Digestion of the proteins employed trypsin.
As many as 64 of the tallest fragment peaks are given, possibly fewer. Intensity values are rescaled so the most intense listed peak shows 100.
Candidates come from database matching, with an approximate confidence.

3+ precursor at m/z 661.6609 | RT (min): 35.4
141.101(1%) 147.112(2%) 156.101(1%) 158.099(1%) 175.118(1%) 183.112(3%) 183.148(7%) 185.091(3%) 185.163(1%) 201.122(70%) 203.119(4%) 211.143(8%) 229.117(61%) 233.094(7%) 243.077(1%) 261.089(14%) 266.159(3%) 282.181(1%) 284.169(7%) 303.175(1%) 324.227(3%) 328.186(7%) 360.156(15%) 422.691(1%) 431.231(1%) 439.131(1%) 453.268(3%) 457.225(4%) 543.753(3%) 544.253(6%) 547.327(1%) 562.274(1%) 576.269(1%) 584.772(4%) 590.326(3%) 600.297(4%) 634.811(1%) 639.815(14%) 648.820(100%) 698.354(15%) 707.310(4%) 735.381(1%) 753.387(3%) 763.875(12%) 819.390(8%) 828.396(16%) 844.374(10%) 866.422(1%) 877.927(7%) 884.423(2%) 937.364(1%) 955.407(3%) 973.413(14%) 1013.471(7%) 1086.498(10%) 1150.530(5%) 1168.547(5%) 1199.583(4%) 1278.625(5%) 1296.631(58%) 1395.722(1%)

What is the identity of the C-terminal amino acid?
Residue: lysine (K).

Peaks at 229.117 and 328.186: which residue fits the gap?
The residue matching the gap of 99.069 is valine (V), residue mass 99.068.

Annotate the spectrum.
147.112 y1; 284.169 y2; 544.253 y4; 707.310 y5; 844.374 y6; 422.691 y6^2; 973.413 y7; 1086.498 y8; 543.753 y8^2; 1199.583 y9; 600.297 y9^2; 1296.631 y10; 648.820 y10^2; 698.354 y11^2; 763.875 y12^2; 828.396 y13^2; 877.927 y14^2; 229.117 b2; 328.186 b3; 457.225 b4; 266.159 y2-18; 955.407 y7-18; 1278.625 y10-18; 639.815 y10-18^2; 819.390 y13-18^2; 201.122 a2; 183.148 int PL-28; 211.143 int PL; 233.094 int EM-28; 243.077 int EM-18; 261.089 int EM; 324.227 int PLI; 360.156 int VEM; 453.268 int PLIE; 590.326 int PLIEH; 753.387 int PLIEHY

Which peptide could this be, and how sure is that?
DLVEMVPLIEHYMEHK 99%

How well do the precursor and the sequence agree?
Calculated m/z 661.6620 implies an error of -1.7 ppm.